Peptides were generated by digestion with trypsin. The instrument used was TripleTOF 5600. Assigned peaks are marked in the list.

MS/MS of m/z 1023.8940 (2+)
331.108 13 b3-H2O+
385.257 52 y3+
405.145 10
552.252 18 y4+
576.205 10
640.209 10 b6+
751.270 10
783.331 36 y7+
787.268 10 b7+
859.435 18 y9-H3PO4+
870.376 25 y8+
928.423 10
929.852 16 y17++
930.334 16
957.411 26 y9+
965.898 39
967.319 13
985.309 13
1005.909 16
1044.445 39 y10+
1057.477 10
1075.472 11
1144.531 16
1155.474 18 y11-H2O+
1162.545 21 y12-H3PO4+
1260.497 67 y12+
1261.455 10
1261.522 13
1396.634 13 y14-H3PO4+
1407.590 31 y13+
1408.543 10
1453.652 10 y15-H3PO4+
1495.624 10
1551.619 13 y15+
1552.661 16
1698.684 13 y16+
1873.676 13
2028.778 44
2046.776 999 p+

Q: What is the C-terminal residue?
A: Arginine, i.e. R.

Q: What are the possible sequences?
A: STC(+57.02)M(+15.99)GSFSESSSSGSS(+79.97)PLR (0.90)

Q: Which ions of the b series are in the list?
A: b6 and b7.